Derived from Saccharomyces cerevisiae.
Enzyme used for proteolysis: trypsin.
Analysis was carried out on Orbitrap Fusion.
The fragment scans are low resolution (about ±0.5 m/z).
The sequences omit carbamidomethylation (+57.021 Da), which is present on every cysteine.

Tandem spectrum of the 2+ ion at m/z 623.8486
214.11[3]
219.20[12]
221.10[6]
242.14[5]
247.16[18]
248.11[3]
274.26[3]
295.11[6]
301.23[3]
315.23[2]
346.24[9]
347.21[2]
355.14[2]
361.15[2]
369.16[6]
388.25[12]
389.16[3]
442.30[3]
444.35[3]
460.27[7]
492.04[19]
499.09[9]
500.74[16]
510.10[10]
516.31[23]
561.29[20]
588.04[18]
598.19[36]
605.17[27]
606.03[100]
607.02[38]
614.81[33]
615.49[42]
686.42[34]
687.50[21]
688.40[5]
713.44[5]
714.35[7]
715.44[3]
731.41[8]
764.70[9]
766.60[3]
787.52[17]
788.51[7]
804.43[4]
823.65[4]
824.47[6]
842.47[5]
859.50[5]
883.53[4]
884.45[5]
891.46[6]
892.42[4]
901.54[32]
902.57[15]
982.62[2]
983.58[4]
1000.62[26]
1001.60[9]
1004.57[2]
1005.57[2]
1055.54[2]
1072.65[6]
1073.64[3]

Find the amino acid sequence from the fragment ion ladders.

Precursor (2+) at m/z 623.8486: neutral mass 1245.683 Da.

With water plus a proton (19.018) as the starting point, the y ladder from the C-terminus reads:
y2 274.26: +255.24 = tentatively R + V, order unknown
y3 388.25: +113.99 = N
y4 516.31: +128.06 = K/Q
y6 686.42: +170.11 = tentatively A + V, or G + L/I, order unknown
y7 787.52: +101.10 = T
y8 901.54: +114.02 = N
y9 1000.62: +99.08 = V
Going from the last y ion to the whole peptide (MH+): 246.07 = tentatively D + M, or F + V, or M(+15.99) + V, order unknown

With a proton (1.007) as the starting point, the b ladder from the N-terminus reads:
b2 247.16: +246.15 = tentatively D + M, or F + V, or M(+15.99) + V, order unknown
b3 346.24: +99.08 = V
b4 460.27: +114.03 = N
b5 561.29: +101.02 = T
b7 731.41: +170.12 = tentatively A + V, or G + L/I, order unknown
b8 859.50: +128.09 = K/Q
b10 1072.65: +213.15 = tentatively G + R, or N + V, order unknown
The whole peptide (MH+ - H2O) lies 156.03 above the last b ion, matching R

From b 1072.65, y 274.26 and the neutral mass: 99.21 = V

So far the sequence reads [246.15 Da]VNT[170.12 Da](K/Q)NVR, with masses in place of the unread parts.

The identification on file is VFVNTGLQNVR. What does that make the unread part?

246.15 Da is VF, whose residues add up to 246.137.
170.12 Da is GL, whose residues add up to 170.106.
Whole peptide: calculated 1245.683 Da, measured 1245.683.

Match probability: 0.99
What each peak is: 219.20 = a2, 247.16 = b2, 274.26 = y2, 346.24 = b3, 388.25 = y3, 389.16 = y3 13C, 442.30 = b4-H2O, 460.27 = b4, 492.04 = y9-H2O(2+), 500.74 = y9(2+), 516.31 = y4, 561.29 = b5, 614.81 = precursor-H2O(2+), 686.42 = y6, 713.44 = b7-H2O, 714.35 = b7-NH3, 715.44 = b7-NH3 13C, 731.41 = b7, 787.52 = y7, 788.51 = y7 13C, 842.47 = b8-NH3, 859.50 = b8, 883.53 = y8-H2O, 884.45 = y8-NH3, 901.54 = y8, 902.57 = y8 13C, 982.62 = y9-H2O, 983.58 = y9-NH3, 1000.62 = y9, 1001.60 = y9 13C, 1055.54 = b10-NH3, 1072.65 = b10, 1073.64 = b10 13C